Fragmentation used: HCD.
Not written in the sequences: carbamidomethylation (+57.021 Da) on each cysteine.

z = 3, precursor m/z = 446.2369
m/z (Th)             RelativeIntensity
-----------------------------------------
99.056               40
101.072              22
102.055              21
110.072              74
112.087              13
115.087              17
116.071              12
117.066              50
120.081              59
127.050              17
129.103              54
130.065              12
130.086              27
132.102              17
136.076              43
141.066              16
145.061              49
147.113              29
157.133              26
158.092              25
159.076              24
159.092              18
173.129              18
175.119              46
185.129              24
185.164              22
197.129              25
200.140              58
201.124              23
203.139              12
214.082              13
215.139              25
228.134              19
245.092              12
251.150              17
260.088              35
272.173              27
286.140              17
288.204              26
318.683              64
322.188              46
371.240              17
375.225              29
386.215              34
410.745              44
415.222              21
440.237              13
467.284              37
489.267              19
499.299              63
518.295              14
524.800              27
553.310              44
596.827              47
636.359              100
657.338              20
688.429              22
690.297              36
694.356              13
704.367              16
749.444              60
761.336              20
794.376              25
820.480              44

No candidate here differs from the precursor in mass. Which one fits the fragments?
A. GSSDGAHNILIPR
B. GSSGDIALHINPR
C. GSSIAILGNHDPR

B, i.e. GSSGDIALHINPR. Tally of matched b and y ions: 6 for A, 15 for B and 5 for C.

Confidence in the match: 0.99
What each peak is: y1 at 175.119 | y2 at 272.173 | y3 at 386.215 | y4 at 499.299 | y5 at 636.359 | y5^2 at 318.683 | y6 at 749.444 | y6^2 at 375.225 | y7 at 820.480 | y7^2 at 410.745 | y8^2 at 467.284 | y9^2 at 524.800 | y10^2 at 553.310 | y11^2 at 596.827 | b2 at 145.061 | y1-NH3 at 158.092 | b2-H2O at 127.050 | b3-H2O at 214.082 | a2 at 117.066 | precursor-H2O^3 at 440.237 | int IA-CO at 157.133 | int IA at 185.129 | int IN-CO at 200.140 | int IN at 228.134 | int LH at 251.150 | int SGD at 260.088 | int GDI at 286.140 | int ALH at 322.188 | imm(H) at 110.072 | imm(R-NH3) at 112.087